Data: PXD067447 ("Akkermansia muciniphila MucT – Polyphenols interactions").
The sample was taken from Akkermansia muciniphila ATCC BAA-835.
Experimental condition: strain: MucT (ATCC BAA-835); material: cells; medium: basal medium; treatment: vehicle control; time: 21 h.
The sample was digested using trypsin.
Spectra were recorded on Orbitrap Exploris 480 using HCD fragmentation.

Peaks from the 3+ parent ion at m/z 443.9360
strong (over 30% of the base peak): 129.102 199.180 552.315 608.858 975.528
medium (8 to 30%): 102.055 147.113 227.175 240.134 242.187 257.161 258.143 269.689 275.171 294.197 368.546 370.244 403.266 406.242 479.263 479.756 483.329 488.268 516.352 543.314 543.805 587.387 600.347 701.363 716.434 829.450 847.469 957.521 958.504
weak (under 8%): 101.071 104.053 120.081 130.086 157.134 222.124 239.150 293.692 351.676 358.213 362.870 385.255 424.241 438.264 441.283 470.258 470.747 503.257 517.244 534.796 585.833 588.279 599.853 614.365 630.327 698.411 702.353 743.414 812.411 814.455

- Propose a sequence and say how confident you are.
  #1 LLKQMEAIKQK | confident, 99%

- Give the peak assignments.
  101.071 [imm Q] | 102.055 [imm E] | 104.053 [imm M] | 129.102 [y1-H2O] | 130.086 [y1-NH3] | 147.113 [y1] | 199.180 [a2] | 227.175 [b2] | 242.187 [internal-LK] | 257.161 [y2-H2O] | 258.143 [y2-NH3] | 275.171 [y2] | 294.197 [y5++] | 368.546 [y9+++] | 370.244 [internal-LKQ] | 385.255 [y3-H2O] | 403.266 [y3] | 406.242 [y10+++] | 424.241 [y7++] | 438.264 [precursor-NH3+++] | 441.283 [internal-AIKQ] | 479.263 [y8-H2O++] | 479.756 [y8-NH3++] | 483.329 [b4] | 488.268 [y8++] | 516.352 [y4] | 517.244 [internal-KQME] | 543.314 [y9-H2O++] | 543.805 [y9-NH3++] | 552.315 [y9++] | 587.387 [y5] | 599.853 [y10-H2O++] | 600.347 [y10-NH3++] | 608.858 [y10++] | 614.365 [b5] | 716.434 [y6] | 743.414 [b6] | 814.455 [b7] | 847.469 [y7] | 957.521 [y8-H2O] | 958.504 [y8-NH3] | 975.528 [y8]